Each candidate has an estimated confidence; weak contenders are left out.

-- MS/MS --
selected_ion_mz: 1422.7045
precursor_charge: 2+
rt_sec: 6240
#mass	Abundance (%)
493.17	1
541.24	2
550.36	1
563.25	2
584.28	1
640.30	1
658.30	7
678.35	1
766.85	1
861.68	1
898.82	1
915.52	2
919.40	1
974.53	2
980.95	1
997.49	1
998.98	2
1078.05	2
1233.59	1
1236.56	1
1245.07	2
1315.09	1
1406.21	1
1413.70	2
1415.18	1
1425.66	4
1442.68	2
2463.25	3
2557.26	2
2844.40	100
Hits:
1) EVGGSEVPEIATGTAETEILGTQEIASR 60%
What each peak is:
  640.30 b7-H2O
  658.30 b7
  974.53 y9
  997.49 b10
  1413.70 precursor-H2O++
  2844.40 precursor

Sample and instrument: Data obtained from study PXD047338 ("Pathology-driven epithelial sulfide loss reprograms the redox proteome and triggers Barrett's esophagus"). Sample: Homo sapiens. Recorded for this sample: material: esophageal biopsy. Digestion protease: trypsin. Instrument for these spectra: timsTOF Pro 2.